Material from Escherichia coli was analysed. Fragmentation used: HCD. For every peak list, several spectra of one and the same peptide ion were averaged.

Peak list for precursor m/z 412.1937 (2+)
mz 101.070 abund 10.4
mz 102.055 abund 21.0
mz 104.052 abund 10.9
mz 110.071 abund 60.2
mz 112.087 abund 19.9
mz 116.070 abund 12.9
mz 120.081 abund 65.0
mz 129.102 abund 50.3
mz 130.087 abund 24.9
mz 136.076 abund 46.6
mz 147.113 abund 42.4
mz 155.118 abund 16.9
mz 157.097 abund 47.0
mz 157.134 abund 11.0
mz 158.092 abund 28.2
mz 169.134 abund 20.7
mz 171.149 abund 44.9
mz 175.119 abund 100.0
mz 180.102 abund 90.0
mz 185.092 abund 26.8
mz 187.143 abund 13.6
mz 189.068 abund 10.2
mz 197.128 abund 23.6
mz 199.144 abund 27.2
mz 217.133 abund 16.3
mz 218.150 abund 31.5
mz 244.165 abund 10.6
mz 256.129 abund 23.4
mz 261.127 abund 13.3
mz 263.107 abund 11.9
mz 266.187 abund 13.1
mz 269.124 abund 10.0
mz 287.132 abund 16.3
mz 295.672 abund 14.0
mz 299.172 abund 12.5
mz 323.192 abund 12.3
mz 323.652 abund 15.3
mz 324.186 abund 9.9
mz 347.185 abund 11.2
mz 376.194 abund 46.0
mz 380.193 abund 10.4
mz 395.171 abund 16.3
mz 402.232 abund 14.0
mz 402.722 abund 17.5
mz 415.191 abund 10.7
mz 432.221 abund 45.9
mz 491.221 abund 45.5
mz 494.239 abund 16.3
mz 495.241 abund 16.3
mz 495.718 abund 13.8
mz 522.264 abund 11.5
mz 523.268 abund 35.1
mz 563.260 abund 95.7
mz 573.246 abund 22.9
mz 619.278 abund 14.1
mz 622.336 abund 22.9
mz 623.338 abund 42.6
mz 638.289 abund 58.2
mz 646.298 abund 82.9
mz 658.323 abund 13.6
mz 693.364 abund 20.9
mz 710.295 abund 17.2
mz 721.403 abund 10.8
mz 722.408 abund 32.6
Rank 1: IM[Oxidation]MGAER
Reliability: very high
Alternative assignments: none
Modified residues: oxidation on M2
Intensity explained: 28%
Bonds covered: 4 of 6
From protein: ATP-dependent zinc metalloprotease FtsH (ftsH, P0AAI3)
Taxon: Escherichia coli
Marked peaks: imm(E) at 102.06 | imm(M) at 104.05 | imm(R-NH3) at 112.09 | y1-NH3 at 158.09 | y1 at 175.12 | b2-CH4SO at 197.13 | b2 at 261.13 | y2-NH3 at 287.13 | parent-CH4SO++ at 380.19 | y4-NH3 at 415.19 | y4 at 432.22 | y5 at 563.26 | y6-CH4SO at 646.30 | y6 at 710.30